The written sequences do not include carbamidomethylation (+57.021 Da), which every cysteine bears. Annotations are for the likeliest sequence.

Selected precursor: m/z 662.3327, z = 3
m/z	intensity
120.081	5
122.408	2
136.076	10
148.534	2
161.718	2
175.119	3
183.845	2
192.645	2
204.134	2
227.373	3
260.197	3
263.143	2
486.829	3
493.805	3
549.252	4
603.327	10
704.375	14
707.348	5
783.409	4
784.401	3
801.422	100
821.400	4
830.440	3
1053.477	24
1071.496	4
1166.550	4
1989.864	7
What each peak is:
* 175.12 = y1
* 603.33 = y5
* 704.38 = y6
* 801.42 = y7
* 707.35 = b6
* 821.40 = b7
* 1071.50 = b9
* 783.41 = y7-18
* 784.40 = y7-17
* 1053.48 = b9-18
* 1166.55 = b10-18
* 136.08 = immonium Y
Match: VNNEHINYSIPTSNINR, probability 90%
Modifications: none; Backbone bonds with an ion: 7 of 16; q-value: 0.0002; Observed mass: 1983.976 Da

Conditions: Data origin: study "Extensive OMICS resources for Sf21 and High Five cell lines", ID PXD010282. The study's record names Spodoptera frugiperda and Trichoplusia ni. Conditions of this sample: strain: High Five; material: cells; extract: tryptic peptides, high pH reversed-phase prefractionated; method: MaxQuant Andromeda peak list, HCD FTMS. Proteins were subjected to digestion with trypsin. These are deconvoluted peaks, so an ion of higher charge, the precursor included, can appear at its 1+ m/z.